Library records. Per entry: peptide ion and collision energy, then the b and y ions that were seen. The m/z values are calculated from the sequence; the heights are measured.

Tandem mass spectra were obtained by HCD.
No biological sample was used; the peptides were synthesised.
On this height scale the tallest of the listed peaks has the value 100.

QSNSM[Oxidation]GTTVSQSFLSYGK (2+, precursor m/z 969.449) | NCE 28
204.134 / 31 = y(2)
216.098 / 13 = b(2)
330.141 / 5 = b(3)
367.198 / 30 = y(3)
454.230 / 57 = y(4)
564.208 / 3 = b(5)
567.314 / 23 = y(5)
621.230 / 3 = b(6)
714.382 / 14 = y(6)
801.414 / 22 = y(7)
804.882 / 5 = y(15)++
861.904 / 5 = y(16)++
905.420 / 16 = y(17)++
922.393 / 4 = b(9)
929.473 / 25 = y(8)
1016.505 / 100 = y(9)
1115.573 / 28 = y(10)
1216.621 / 41 = y(11)
1317.668 / 13 = y(12)
1374.690 / 38 = y(13)
1521.725 / 3 = y(14)
1608.757 / 6 = y(15)

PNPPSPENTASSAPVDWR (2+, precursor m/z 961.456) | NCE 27
175.119 / 1 = y(1)
212.103 / 5 = b(2)
309.156 / 1 = b(3)
361.198 / 12 = y(2)
406.208 / 1 = b(4)
476.225 / 1 = y(3)
493.241 / 2 = b(5)
672.346 / 4 = y(5)
715.339 / 1 = y(13)++
719.336 / 1 = b(7)
743.383 / 1 = y(6)
758.855 / 1 = y(14)++
807.381 / 1 = y(15)++
830.416 / 1 = y(7)
833.379 / 1 = b(8)
855.908 / 100 = y(16)++
912.929 / 3 = y(17)++
917.448 / 2 = y(8)
934.427 / 1 = b(9)
988.485 / 1 = y(9)
1089.532 / 1 = y(10)
1092.496 / 1 = b(11)
1179.528 / 1 = b(12)
1203.575 / 1 = y(11)
1250.565 / 1 = b(13)
1429.671 / 2 = y(13)
1516.703 / 1 = y(14)
1561.713 / 2 = b(16)
1613.755 / 1 = y(15)
1710.808 / 1 = y(16)

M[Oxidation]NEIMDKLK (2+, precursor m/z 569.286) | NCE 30
147.113 / 62 = y(1)
260.197 / 35 = y(2)
262.086 / 72 = b(2)
388.292 / 44 = y(3)
391.128 / 93 = b(3)
495.768 / 10 = y(8)++
503.319 / 30 = y(4)
504.212 / 32 = b(4)
634.359 / 99 = y(5)
635.253 / 2 = b(5)
747.443 / 100 = y(6)
750.280 / 11 = b(6)
876.486 / 69 = y(7)
878.375 / 4 = b(7)
990.529 / 32 = y(8)

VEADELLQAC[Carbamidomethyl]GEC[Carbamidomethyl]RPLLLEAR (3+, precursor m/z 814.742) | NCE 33
175.119 / 17 = y(1)
229.118 / 74 = b(2)
246.156 / 43 = y(2)
300.155 / 12 = b(3)
375.199 / 3 = y(3)
415.182 / 12 = b(4)
488.283 / 3 = y(4)
544.225 / 8 = b(5)
564.321 / 17 = y(9)++
601.367 / 3 = y(5)
657.353 / 12 = y(11)++
737.369 / 30 = y(12)++
770.393 / 3 = b(7)
772.887 / 58 = y(13)++
811.504 / 14 = y(7)
836.917 / 83 = y(14)++
893.459 / 100 = y(15)++
950.001 / 45 = y(16)++
1014.522 / 30 = y(17)++
1072.035 / 25 = y(18)++
1099.035 / 6 = b(19)++
1107.554 / 62 = y(19)++
1172.075 / 13 = y(20)++

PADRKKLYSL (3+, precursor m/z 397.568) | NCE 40
132.102 / 100 = y(1)
169.097 / 18 = b(2)
219.134 / 40 = y(2)
284.124 / 17 = b(3)
348.711 / 15 = b(6)++
405.253 / 13 = b(7)++
440.225 / 29 = b(4)
486.785 / 3 = b(8)++
568.320 / 19 = b(5)
623.376 / 4 = y(5)
696.415 / 29 = b(6)
809.499 / 6 = b(7)

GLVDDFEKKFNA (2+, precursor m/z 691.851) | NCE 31
171.113 / 100 = b(2)
204.098 / 25 = y(2)
270.181 / 28 = b(3)
351.166 / 9 = y(3)
385.208 / 13 = b(4)
442.237 / 14 = y(7)++
479.261 / 42 = y(4)
499.751 / 30 = y(8)++
500.235 / 14 = b(5)
557.264 / 56 = y(9)++
606.798 / 81 = y(10)++
607.356 / 33 = y(5)
647.327 / 21 = b(11)++
663.340 / 14 = y(11)++
736.399 / 30 = y(6)
776.346 / 8 = b(7)
883.467 / 34 = y(7)
998.494 / 40 = y(8)
1032.536 / 19 = b(9)
1113.521 / 97 = y(9)
1179.604 / 19 = b(10)
1212.589 / 30 = y(10)

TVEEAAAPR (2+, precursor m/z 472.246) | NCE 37
175.119 / 8 = y(1)
201.123 / 33 = b(2)
207.627 / 1 = y(4)++
243.145 / 1 = y(5)++
272.172 / 19 = y(2)
330.166 / 3 = b(3)
343.209 / 17 = y(3)
414.246 / 26 = y(4)
459.209 / 1 = b(4)
485.283 / 47 = y(5)
530.246 / 1 = b(5)
614.326 / 39 = y(6)
743.368 / 100 = y(7)
842.437 / 3 = y(8)

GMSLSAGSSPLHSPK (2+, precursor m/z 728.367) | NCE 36
147.113 / 64 = y(1)
189.069 / 50 = b(2)
244.166 / 18 = y(2)
276.101 / 83 = b(3)
331.198 / 44 = y(3)
678.393 / 44 = y(6)
765.425 / 13 = y(7)
909.479 / 100 = y(9)
980.516 / 72 = y(10)
1067.548 / 87 = y(11)

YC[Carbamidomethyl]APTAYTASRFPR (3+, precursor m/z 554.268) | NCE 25
175.119 / 1 = y(1)
272.172 / 1 = y(2)
324.101 / 21 = b(2)
367.209 / 1 = y(6)++
395.138 / 7 = b(3)
417.733 / 1 = y(7)++
419.240 / 1 = y(3)
492.191 / 1 = b(4)
499.264 / 1 = y(8)++
534.783 / 1 = y(9)++
585.307 / 2 = y(10)++
633.833 / 77 = y(11)++
664.276 / 1 = b(6)
669.352 / 100 = y(12)++
749.367 / 18 = y(13)++
834.458 / 1 = y(7)

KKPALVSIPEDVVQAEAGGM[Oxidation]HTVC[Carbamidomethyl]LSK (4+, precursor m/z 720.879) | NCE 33
129.102 / 100 = b(2)++
147.113 / 44 = y(1)
234.145 / 31 = y(2)
257.197 / 17 = b(2)
347.229 / 13 = y(3)
496.239 / 18 = y(8)++
507.260 / 42 = y(4)
524.749 / 8 = y(9)++
538.371 / 18 = b(5)
553.260 / 18 = y(10)++
588.779 / 29 = y(11)++
589.843 / 15 = b(11)++
606.328 / 26 = y(5)
637.440 / 19 = b(6)
639.377 / 11 = b(12)++
653.300 / 22 = y(12)++
681.987 / 27 = y(19)+++
688.818 / 36 = y(13)++
707.376 / 21 = y(6)
724.472 / 42 = b(7)
752.848 / 25 = y(14)++
802.382 / 35 = y(15)++
837.556 / 56 = b(8)
844.435 / 26 = y(7)
851.916 / 10 = y(16)++
909.430 / 14 = y(17)++
1022.477 / 31 = y(19)++
1105.513 / 23 = y(10)
1176.550 / 19 = y(11)
1178.678 / 12 = b(11)
1305.593 / 12 = y(12)
1376.630 / 13 = y(13)